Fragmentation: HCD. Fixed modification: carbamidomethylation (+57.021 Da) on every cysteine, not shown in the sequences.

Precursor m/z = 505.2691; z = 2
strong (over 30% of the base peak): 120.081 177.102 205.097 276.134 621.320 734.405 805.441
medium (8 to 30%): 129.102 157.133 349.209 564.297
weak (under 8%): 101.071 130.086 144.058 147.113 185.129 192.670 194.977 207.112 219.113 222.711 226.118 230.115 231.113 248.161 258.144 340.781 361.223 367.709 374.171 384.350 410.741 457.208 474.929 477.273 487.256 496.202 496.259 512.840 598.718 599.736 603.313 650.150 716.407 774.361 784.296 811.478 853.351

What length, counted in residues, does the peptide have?
10 residues long.

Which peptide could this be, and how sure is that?
GFAIGSQTTK, 99%

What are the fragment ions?
621.320 = y6, 177.102 = a2, 205.097 = b2, 805.441 = y8, 276.134 = b3, 734.405 = y7, 120.081 = imm. F, 157.133 = int. AI-CO, 564.297 = y5, 129.102 = y1-H2O, 349.209 = y3, 147.113 = y1, 603.313 = y6-H2O, 496.259 = precursor-H2O++, 185.129 = int. AI, 248.161 = y2, 367.709 = y7++, 130.086 = y1-NH3, 219.113 = int. FA, 101.071 = imm. Q, 258.144 = int. IGS, 230.115 = int. QT

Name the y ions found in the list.
y1, y2, y3, y5, y6, y7 and y8.

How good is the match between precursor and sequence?
Taking 505.2693 as the calculated m/z, the error equals -0.4 ppm.

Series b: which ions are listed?
b2 and b3.

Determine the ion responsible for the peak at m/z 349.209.
What appears at m/z 349.209 is y3, namely the last 3 residues (TTK), charge 1+.